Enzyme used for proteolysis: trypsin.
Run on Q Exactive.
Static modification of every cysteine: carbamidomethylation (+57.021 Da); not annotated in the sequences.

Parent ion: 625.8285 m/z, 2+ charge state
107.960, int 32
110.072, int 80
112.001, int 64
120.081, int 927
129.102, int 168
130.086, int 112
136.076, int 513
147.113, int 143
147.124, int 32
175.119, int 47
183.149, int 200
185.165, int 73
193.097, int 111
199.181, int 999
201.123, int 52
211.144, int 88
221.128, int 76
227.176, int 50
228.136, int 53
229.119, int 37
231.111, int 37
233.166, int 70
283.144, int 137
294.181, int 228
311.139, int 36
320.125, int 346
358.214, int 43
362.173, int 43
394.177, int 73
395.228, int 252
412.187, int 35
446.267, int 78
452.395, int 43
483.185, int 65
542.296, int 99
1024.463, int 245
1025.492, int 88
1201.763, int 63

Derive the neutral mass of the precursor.
1249.642 Da, calculated as (m/z − 1.00728) × 2.

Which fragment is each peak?
* 120.081 = imm(F)
* 129.102 = y1-18
* 130.086 = y1-17
* 136.076 = imm(Y)
* 147.113 = y1
* 199.181 = a2
* 201.123 = internal ID-28
* 227.176 = b2
* 229.119 = internal ID
* 283.144 = internal FY-28
* 294.181 = y2
* 311.139 = internal FY
* 320.125 = internal DGF
* 394.177 = internal YFT-18
* 395.228 = y3
* 412.187 = internal YFT
* 483.185 = internal DGFY
* 542.296 = y4
* 1024.463 = y8

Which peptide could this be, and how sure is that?
IIDGFYFTFK, probability 99%